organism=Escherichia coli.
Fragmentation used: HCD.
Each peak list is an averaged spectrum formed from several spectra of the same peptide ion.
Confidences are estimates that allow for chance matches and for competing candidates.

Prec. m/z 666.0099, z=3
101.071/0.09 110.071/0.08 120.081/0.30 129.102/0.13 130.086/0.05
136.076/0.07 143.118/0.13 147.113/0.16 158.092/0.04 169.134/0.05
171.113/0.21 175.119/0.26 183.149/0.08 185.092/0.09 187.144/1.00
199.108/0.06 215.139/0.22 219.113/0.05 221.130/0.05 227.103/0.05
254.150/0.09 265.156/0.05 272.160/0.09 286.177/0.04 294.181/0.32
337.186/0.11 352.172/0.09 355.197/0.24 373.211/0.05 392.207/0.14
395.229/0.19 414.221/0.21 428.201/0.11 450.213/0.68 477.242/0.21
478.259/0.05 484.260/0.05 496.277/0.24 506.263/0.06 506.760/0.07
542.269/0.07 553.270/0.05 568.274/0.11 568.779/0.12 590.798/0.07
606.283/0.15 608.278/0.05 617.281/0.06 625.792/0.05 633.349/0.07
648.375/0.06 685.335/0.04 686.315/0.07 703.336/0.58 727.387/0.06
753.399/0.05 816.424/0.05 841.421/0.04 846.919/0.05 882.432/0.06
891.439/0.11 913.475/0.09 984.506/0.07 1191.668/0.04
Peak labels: 187.14: a2; 703.34: y7; 120.08: Imm-F; 175.12: y1; 215.14: b2; 477.24: y5; 606.28: y6; 891.44: y17^2; 352.17: y7^2; 913.48: y9; 686.32: y7-NH3; 984.51: y10; 199.11: int(PE-CO); 882.43: y17-H2O^2; 617.28: y12-NH3^2; 816.42: y8; 219.11: int(AF); 846.92: y16-H2O^2; 625.79: y12^2; 227.10: int(PE); 685.34: y7-H2O; 286.18: b3; 158.09: y1-NH3
Proposed peptide: TIAFSLLDLAPIPEGSSAR + a potassium ion in place of a proton (+37.956 Da) (site open) (near certain, 98%)